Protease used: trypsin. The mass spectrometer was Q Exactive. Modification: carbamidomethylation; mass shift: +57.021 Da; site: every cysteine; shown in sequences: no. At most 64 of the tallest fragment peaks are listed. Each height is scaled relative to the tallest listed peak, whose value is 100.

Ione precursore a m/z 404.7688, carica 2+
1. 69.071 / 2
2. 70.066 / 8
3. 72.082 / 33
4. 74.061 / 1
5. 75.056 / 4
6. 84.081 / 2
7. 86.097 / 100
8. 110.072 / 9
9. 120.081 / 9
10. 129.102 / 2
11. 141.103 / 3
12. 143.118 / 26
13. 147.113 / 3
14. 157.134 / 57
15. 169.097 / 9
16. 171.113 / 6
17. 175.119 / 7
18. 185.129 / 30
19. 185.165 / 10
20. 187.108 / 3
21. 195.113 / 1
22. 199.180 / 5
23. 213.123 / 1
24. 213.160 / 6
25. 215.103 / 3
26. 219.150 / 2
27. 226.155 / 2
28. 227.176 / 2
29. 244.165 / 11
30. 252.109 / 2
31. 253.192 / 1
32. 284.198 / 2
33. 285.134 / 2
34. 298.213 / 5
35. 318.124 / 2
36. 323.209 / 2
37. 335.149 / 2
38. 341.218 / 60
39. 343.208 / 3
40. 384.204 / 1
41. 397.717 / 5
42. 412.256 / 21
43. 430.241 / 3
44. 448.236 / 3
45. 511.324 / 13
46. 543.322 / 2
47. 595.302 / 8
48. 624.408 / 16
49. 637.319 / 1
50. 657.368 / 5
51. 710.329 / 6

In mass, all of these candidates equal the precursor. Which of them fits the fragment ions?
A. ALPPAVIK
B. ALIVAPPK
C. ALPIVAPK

ALIVAPPK, choice B.

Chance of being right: 0.99
Matched peaks: 70.066 imm. P; 72.082 imm. V; 84.081 imm. K-17; 86.097 imm. L/I; 129.102 y1-18; 141.103 internal-AP-28; 143.118 internal-VA-28; 147.113 y1; 157.134 a2; 169.097 internal-AP; 171.113 internal-VA; 185.129 b2; 185.165 internal-IV-28; 195.113 internal-PP; 199.180 internal-LI-28; 213.160 internal-IV; 226.155 y2-18; 227.176 internal-LI; 244.165 y2; 284.198 internal-IVA; 298.213 b3; 323.209 y3-18; 341.218 y3; 412.256 y4; 511.324 y5; 624.408 y6